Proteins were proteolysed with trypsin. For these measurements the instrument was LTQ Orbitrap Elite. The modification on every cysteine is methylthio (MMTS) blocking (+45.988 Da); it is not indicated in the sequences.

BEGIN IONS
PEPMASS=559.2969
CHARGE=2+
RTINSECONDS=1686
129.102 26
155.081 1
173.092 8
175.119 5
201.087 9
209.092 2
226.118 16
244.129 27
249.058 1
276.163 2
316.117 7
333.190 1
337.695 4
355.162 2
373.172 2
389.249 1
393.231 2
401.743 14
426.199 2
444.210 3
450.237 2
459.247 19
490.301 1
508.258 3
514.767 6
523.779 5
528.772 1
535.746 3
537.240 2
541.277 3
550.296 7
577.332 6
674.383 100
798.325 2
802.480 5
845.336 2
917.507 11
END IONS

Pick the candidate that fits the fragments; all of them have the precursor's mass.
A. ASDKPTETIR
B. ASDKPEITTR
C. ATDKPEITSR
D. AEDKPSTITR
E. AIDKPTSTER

(D)
For the b and y ions, the match counts are 3 for A, 4 for B, 3 for C, 14 for D and 2 for E.

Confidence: very high, 99%
Peak labels:
  674.383 y(6)
  244.129 internal DK
  401.743 y(7)++
  917.507 y(8)
  201.087 b(2)
  173.092 a(2)
  316.117 b(3)
  550.296 prec-H2O++
  514.767 y(9)-H2O++
  577.332 y(5)
  523.779 y(9)++
  175.119 y(1)
  802.480 y(7)
  337.695 y(6)++
  444.210 b(4)
  355.162 internal EDK-H2O
  373.172 internal EDK
  426.199 b(4)-H2O
  276.163 y(2)
  393.231 y(7)-NH3++
  490.301 y(4)
  389.249 y(3)